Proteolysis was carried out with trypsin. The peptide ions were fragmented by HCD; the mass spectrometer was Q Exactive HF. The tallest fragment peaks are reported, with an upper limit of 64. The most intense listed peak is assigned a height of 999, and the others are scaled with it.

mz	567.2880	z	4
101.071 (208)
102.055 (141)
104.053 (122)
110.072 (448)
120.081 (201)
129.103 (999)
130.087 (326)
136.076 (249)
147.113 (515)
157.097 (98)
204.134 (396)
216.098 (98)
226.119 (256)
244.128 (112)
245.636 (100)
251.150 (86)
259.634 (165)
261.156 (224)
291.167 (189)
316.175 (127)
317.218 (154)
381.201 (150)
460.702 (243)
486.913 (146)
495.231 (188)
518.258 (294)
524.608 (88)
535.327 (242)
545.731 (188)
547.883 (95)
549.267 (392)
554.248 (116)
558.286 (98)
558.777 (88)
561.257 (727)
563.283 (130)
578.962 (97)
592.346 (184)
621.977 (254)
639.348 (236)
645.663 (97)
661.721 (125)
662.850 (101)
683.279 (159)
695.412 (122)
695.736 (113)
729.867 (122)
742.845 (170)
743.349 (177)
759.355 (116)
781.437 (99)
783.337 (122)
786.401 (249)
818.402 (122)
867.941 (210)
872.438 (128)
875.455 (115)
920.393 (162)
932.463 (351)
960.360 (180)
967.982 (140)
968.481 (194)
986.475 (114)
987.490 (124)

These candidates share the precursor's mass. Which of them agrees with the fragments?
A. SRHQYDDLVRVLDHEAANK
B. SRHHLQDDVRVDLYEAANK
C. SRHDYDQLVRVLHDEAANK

B: SRHHLQDDVRVDLYEAANK. Series b and y, matched ions: 9 for A, 18 for B and 9 for C.

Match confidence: 0.99
Peaks accounted for: 101.071 imm Q, 102.055 imm E, 110.072 imm H, 129.103 y1-18, 130.087 y1-17, 136.076 imm Y, 147.113 y1, 244.128 y2-17, 259.634 b4(2+), 261.156 y2, 316.175 b5(2+), 381.201 b3, 486.913 b12(3+), 495.231 b8(2+), 518.258 b4, 524.608 b13(3+), 578.962 b14(3+), 621.977 b15(3+), 639.348 y11(2+), 729.867 b12(2+), 786.401 b13(2+), 818.402 y14(2+), 867.941 b14(2+), 932.463 b15(2+), 967.982 b16(2+), 968.481 b16(2+) isotope